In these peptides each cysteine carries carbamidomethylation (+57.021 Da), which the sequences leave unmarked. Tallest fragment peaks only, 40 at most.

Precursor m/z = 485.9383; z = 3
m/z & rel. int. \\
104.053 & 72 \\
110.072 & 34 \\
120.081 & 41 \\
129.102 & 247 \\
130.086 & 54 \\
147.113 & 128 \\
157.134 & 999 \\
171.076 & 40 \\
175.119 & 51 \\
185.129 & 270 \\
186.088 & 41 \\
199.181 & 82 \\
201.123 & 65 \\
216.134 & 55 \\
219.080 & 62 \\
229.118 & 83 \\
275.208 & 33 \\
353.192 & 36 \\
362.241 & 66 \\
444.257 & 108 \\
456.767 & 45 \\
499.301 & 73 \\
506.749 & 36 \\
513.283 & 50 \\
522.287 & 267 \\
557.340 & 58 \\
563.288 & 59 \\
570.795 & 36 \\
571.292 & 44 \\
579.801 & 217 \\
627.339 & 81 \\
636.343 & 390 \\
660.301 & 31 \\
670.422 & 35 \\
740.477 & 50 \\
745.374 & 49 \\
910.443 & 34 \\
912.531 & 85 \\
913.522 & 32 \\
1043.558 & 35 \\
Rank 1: AILDMGDKIHSKK, probability 99%
Mods: none; Chemical formula: C63H110N18O19S; Monoisotopic mass: 1454.7915 Da; Share of listed intensity explained: 82%; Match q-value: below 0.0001; Source protein: Propionyl-CoA carboxylase alpha chain, mitochondrial (pcca-1, Q19842); Location: 156-168; Observed mass: 1454.793 Da
Fragment matches: y1 = 147.11 | y2 = 275.21 | y3 = 362.24 | y4 = 499.30 | y6 = 740.48 | y8 = 912.53 | y8²⁺ = 456.77 | y9 = 1043.56 | y9²⁺ = 522.29 | y10²⁺ = 579.80 | y11²⁺ = 636.34 | b2 = 185.13 | y1-H2O = 129.10 | y1-NH3 = 130.09 | y9-H2O²⁺ = 513.28 | y10-H2O²⁺ = 570.80 | y10-NH3²⁺ = 571.29 | y11-H2O²⁺ = 627.34 | a2 = 157.13 | LD-CO internal = 201.12 | SK internal = 216.13 | LD internal = 229.12 | HSK internal = 353.19 | Imm-M = 104.05 | Imm-H = 110.07

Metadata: The sample was sourced from Caenorhabditis elegans. Sample conditions: material: whole animals, neuronal proteins labelled by TurboID; genotype: pan-neuronal pkc-1(A160E) gain of function; pan-neuronal TurboID; time: young adult; extract: streptavidin-enriched proteins, total peptides. The peptides result from digestion with trypsin. Setup: Q Exactive HF, HCD.